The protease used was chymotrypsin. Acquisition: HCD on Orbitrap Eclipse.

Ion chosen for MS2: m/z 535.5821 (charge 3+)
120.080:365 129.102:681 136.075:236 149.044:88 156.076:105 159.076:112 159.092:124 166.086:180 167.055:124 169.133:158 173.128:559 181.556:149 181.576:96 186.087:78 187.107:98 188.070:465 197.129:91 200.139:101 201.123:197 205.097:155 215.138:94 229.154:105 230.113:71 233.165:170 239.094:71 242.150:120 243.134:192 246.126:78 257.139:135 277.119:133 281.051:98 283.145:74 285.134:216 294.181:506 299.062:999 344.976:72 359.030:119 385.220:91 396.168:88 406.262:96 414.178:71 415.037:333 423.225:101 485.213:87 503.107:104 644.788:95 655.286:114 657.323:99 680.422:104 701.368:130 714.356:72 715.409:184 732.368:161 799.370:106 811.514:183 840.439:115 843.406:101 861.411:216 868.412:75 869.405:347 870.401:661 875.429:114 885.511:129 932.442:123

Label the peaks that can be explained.
| m/z | ion |
|---|---|
| 120.08 | imm(F) |
| 159.09 | imm(W) |
| 205.10 | y1 |
| 257.14 | a2 |
| 285.13 | b2 |
| 396.17 | b3-H2O |
| 414.18 | b3 |
| 485.21 | b4 |
| 655.29 | b6-H2O |
| 714.36 | y5-H2O |
| 732.37 | y5 |
| 843.41 | y6-H2O |
| 861.41 | y6 |
| 932.44 | y7 |

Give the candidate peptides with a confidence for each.
  HFEASTAEERELW (prob. 99%)

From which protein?
Arf-GAP with GTPase, ANK repeat and PH domain-containing protein 3 (AGAP3, Q96P47), residues 584 to 596.

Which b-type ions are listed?
b2, b3 and b4.

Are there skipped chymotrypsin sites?
2, C-terminal to F2 and L12.